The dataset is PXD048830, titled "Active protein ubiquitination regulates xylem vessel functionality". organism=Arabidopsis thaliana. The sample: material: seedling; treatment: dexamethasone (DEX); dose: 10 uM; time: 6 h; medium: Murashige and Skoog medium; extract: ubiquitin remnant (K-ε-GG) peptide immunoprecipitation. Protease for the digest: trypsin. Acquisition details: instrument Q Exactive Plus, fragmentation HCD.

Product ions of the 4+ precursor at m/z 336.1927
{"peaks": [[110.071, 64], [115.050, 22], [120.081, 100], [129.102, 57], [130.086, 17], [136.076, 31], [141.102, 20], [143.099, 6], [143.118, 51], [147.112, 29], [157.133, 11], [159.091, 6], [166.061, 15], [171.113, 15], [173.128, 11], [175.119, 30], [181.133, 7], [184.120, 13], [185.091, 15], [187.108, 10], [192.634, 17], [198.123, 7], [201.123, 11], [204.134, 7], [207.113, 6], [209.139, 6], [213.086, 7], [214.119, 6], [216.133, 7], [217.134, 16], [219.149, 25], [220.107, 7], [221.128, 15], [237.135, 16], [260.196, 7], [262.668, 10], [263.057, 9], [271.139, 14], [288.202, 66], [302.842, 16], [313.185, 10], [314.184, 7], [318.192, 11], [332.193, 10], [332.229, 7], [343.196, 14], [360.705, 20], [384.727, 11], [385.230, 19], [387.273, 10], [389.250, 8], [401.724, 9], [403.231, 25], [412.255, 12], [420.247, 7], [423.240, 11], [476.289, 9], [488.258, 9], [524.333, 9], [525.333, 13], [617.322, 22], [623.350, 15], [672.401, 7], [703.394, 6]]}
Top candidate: KSPVAK(gg)DVDLR
Est. probability: 0.99
Modified residues: a diglycine remnant of ubiquitin on K6
Intensity explained: 17%
Neutral mass: 1340.742 Da
Order not fixed by the main ion series: K1-S2, A5-K6, D7-V8
Peaks accounted for:
175.12 y1+
198.12 b2-H2O+
216.13 b2+
288.20 y2+
313.19 b3+
403.23 y3+
412.26 b4+
617.32 y5+